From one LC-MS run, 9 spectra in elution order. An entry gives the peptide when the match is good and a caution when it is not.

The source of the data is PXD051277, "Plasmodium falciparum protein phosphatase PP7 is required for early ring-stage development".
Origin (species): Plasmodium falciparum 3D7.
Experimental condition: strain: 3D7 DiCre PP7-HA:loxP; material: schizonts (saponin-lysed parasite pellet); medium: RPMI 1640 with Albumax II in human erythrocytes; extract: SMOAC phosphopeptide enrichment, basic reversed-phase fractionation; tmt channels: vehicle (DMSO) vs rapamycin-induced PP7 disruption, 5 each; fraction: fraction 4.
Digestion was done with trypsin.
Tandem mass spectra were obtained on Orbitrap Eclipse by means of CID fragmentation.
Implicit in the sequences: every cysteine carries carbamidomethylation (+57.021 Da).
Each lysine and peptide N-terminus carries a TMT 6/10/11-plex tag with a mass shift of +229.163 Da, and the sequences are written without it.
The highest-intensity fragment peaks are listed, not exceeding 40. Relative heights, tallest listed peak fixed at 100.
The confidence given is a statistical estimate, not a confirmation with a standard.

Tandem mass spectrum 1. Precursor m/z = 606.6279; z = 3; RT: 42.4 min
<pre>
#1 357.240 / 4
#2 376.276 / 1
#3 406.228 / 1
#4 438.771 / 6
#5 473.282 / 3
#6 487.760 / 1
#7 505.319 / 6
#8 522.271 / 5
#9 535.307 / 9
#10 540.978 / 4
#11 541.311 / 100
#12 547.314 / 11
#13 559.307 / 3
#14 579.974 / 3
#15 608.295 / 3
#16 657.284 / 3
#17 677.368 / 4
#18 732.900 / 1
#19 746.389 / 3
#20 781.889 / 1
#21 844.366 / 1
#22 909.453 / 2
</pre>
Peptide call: GKS[Phospho]YS[Phospho]GDEK
Confidence: 99%
Elemental formula: C64[13C]12H125N14[15N]3O29P2 | Error: +0.0 ppm | Intensity explained: 23% | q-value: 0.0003
Fragment ions: 376.276 [y(1)], 505.319 [y(2)], 677.368 [y(4)], 844.366 [y(5)], 406.228 [b(3)^2], 487.760 [b(4)^2], 657.284 [b(7)^2], 746.389 [y(5)-98], 909.453 [y(6)-98], 357.240 [b(3)-98^2], 438.771 [b(4)-98^2], 522.271 [b(5)-98^2], 608.295 [b(7)-98^2]

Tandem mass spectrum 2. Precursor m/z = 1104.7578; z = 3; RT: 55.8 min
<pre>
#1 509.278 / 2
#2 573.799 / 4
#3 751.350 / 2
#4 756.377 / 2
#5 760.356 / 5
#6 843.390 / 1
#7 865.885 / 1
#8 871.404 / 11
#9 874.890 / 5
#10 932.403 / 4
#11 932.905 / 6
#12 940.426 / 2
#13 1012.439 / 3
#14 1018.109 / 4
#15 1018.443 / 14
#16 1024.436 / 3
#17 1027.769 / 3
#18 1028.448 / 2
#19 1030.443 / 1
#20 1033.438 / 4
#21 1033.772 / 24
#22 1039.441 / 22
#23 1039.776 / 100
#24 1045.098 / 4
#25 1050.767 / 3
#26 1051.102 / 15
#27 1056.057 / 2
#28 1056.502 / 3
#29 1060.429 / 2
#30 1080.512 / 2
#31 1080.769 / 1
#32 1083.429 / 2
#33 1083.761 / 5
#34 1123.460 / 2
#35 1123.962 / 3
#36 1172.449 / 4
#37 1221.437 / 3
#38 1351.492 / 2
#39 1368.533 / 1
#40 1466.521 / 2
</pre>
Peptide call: SYFEDS[Phospho]ES[Phospho]DDNDEEDEHRNSM[Oxidation]K
Confidence: 90%
Elemental formula: C122[13C]8H194N32[15N]2O61P2S | Error: -0.4 ppm | Intensity explained: 23% | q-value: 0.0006
Fragment ions: 509.278 [y(6)^2], 573.799 [y(7)^2], 760.356 [y(10)^2], 874.890 [y(12)^2], 932.403 [y(13)^2], 1221.437 [y(17)^2], 756.377 [b(4)], 871.404 [b(5)], 751.350 [y(10)-18^2], 865.885 [y(12)-18^2], 1024.436 [y(15)-98^2], 1172.449 [y(17)-98^2], 940.426 [b(6)-98], 1351.492 [b(9)-98], 1466.521 [b(10)-98], 1083.429 [precursor-64^3], 932.905 [y(13)^2 M+1], 1083.761 [precursor-64^3 M+1]

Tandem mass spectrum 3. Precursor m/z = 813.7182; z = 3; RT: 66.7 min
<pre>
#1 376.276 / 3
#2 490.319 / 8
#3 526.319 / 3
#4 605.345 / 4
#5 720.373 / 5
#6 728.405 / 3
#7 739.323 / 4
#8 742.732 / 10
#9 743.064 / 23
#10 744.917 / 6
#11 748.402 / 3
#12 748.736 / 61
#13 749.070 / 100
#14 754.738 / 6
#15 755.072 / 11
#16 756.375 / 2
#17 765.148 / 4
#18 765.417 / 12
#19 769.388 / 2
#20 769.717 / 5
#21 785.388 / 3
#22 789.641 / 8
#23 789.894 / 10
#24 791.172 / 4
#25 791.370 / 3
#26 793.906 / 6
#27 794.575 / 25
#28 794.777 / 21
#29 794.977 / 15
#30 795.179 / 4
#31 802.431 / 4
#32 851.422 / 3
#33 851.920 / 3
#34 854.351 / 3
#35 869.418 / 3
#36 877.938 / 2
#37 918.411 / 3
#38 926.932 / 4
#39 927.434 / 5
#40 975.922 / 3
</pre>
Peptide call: LNS[Phospho]DDNKLNS[Phospho]DDNK
Confidence: 90%
Elemental formula: C86[13C]12H164N23[15N]3O41P2 | Error: -0.3 ppm | Intensity explained: 8% | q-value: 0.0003
Fragment ions: 376.276 [y(1)], 490.319 [y(2)], 605.345 [y(3)], 720.373 [y(4)], 739.323 [b(4)], 854.351 [b(5)], 526.319 [b(3)-98], 756.375 [b(5)-98]

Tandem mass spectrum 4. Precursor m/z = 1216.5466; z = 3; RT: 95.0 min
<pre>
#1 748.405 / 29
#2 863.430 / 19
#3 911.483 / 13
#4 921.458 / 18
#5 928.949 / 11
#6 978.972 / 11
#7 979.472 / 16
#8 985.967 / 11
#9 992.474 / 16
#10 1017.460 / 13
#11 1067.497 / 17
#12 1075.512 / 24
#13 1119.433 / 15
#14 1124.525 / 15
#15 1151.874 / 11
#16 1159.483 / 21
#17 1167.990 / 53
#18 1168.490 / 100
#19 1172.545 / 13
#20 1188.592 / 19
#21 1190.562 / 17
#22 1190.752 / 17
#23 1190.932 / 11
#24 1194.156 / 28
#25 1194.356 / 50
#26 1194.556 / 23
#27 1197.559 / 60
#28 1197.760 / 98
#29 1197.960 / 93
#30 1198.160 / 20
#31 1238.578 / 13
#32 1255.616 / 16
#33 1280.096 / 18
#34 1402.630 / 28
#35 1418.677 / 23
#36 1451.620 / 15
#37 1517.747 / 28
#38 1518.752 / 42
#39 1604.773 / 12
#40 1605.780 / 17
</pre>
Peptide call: YYQNITNEYVSHNNYNDIT[Phospho]EDEENK
Confidence: 90%
Elemental formula: C149[13C]8H230N37[15N]2O59P | Error: +1.0 ppm | Intensity explained: 24% | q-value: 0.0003
Fragment ions: 748.405 [y(4)], 863.430 [y(5)], 992.474 [y(6)], 911.483 [b(5)], 1255.616 [b(8)], 1418.677 [b(9)], 1517.747 [b(10)], 1604.773 [b(11)], 1075.512 [y(7)-98], 1188.592 [y(8)-98], 1518.752 [b(10) M+1], 1605.780 [b(11) M+1]

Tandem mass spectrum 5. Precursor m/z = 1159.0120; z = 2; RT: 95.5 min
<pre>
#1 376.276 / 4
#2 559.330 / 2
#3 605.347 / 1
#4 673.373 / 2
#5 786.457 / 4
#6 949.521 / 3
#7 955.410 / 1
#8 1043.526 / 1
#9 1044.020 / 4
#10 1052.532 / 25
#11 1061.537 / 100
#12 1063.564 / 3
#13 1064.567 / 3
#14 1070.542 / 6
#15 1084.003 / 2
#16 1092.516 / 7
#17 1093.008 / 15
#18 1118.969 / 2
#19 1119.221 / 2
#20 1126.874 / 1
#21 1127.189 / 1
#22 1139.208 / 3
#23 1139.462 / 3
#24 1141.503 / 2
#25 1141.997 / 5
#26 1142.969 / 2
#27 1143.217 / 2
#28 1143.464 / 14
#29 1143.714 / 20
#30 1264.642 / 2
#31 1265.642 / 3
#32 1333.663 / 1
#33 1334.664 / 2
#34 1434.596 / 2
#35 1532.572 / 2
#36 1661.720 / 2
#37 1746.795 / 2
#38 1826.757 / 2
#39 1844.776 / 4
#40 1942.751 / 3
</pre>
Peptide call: SIENIYNSNS[Phospho]NS[Phospho]NDK
Confidence: 85%
Elemental formula: C84[13C]8H149N23[15N]2O40P2 | Error: +0.7 ppm | Intensity explained: 12% | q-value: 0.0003
Fragment ions: 376.276 [y(1)], 605.347 [y(3)], 559.330 [b(3)], 673.373 [b(4)], 786.457 [b(5)], 949.521 [b(6)], 1063.564 [b(7)], 1264.642 [b(9)], 955.410 [y(6)-98], 1333.663 [b(10)-98], 1064.567 [b(7) M+1], 1265.642 [b(9) M+1], 1334.664 [b(10)-98 M+1]

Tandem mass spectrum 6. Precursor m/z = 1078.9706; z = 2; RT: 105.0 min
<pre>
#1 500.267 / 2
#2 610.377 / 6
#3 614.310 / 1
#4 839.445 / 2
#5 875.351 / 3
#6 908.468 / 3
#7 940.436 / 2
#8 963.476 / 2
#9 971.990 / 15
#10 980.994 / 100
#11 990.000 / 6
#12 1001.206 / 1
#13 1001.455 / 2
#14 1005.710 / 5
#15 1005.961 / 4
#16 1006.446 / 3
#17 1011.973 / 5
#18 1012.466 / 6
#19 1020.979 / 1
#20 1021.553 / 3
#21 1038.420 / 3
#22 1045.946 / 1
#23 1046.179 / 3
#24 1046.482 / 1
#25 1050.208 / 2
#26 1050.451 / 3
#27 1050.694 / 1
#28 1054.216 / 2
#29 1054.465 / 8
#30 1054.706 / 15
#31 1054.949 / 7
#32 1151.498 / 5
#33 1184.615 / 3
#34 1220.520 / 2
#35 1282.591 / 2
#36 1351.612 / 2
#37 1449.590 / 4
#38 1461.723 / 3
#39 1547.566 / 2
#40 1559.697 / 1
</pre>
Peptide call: S[Phospho]NSNYYIS[Phospho]NDFSK
Confidence: 55%
Other candidates: SNS[Phospho]NYYIS[Phospho]NDFSK (confidence 45%)
The site of the modification is ambiguous.
Fragment ions (top candidate): 610.377 [y(3)], 839.445 [y(5)], 1006.446 [y(6)], 1282.591 [y(8)], 1559.697 [y(10)], 875.351 [b(5)], 1038.420 [b(6)], 1151.498 [b(7)], 1547.566 [b(10)], 908.468 [y(6)-98], 1021.553 [y(7)-98], 1184.615 [y(8)-98], 1461.723 [y(10)-98], 500.267 [b(3)-98], 614.310 [b(4)-98], 940.436 [b(6)-98], 1220.520 [b(8)-98], 1449.590 [b(10)-98]

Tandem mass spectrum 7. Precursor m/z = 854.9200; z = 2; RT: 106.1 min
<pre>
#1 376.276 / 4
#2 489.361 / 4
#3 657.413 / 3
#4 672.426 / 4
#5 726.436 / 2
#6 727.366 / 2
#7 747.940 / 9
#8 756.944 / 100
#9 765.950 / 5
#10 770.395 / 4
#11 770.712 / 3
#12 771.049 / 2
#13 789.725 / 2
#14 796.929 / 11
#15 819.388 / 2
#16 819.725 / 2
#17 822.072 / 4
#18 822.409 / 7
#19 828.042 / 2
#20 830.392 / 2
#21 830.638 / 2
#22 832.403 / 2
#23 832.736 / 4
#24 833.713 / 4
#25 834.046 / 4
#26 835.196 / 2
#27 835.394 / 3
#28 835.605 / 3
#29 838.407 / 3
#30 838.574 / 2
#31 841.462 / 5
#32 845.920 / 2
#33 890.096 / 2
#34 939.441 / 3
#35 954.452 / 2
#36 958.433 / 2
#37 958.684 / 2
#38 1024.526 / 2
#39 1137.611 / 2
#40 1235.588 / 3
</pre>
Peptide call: NLSLS[Phospho]DNS[Phospho]LK
Confidence: 98%
Elemental formula: C61[13C]8H121N15[15N]2O28P2 | Error: +0.2 ppm | Intensity explained: 15% | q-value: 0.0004
Fragment ions: 376.276 [y(1)], 489.361 [y(2)], 770.395 [y(4)], 657.413 [b(4)], 939.441 [b(6)], 672.426 [y(4)-98], 954.452 [y(6)-98], 726.436 [b(5)-98], 841.462 [b(6)-98], 1235.588 [b(9)-98], 845.920 [precursor-18^2]

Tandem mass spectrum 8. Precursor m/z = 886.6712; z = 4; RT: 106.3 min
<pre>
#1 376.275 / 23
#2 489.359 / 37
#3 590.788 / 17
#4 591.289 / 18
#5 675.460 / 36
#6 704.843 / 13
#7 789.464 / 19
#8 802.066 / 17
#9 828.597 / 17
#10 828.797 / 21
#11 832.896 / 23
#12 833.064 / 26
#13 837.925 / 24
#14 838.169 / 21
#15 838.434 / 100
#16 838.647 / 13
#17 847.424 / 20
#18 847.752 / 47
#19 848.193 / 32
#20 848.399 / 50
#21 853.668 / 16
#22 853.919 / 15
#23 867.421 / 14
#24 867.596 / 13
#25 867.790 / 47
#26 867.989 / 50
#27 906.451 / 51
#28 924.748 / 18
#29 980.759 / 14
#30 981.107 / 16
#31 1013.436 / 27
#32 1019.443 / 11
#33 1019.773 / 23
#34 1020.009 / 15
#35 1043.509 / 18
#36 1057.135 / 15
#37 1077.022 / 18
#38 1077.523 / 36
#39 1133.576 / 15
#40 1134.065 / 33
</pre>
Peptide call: GIYNNDHHIDEENMERNYLS[Phospho]DSVLK
Confidence: 80%
Other candidates: GIYNNDHHIDEENMERNY[Phospho]LSDSVLK (confidence 10%)
The site of the modification is ambiguous.
Fragment ions (top candidate): 376.275 [y(1)], 489.359 [y(2)], 675.460 [y(4)], 906.451 [b(6)], 1043.509 [b(7)], 590.788 [b(8)^2], 704.843 [b(10)^2], 1077.022 [y(16)-98^2], 591.289 [b(8)^2 M+1], 1077.523 [y(16)-98^2 M+1]

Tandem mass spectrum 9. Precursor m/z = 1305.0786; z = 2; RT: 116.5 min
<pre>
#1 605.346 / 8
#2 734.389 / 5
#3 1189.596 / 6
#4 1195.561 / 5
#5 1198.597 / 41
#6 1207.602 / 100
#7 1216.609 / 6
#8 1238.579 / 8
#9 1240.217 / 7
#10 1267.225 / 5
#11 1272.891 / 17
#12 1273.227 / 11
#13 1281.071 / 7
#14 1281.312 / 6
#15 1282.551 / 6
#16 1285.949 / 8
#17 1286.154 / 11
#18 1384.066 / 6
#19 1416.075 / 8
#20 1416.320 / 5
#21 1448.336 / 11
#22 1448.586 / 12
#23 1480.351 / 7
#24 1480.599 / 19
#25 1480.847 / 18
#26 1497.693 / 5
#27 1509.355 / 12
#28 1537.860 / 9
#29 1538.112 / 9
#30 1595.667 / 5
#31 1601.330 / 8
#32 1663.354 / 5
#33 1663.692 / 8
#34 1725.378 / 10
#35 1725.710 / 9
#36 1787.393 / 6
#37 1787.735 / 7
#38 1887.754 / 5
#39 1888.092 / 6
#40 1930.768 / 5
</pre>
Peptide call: YNNS[Phospho]TEFQSVDS[Phospho]TIEEK
Confidence: 25%
Other candidates: YNNST[Phospho]EFQSVDS[Phospho]TIEEK (confidence 15%); YNNS[Phospho]TEFQS[Phospho]VDSTIEEK (confidence 5%)
The site of the modification is ambiguous.
Fragment ions (top candidate): 1195.561 [b(8)-98], 1663.692 [b(12)-98]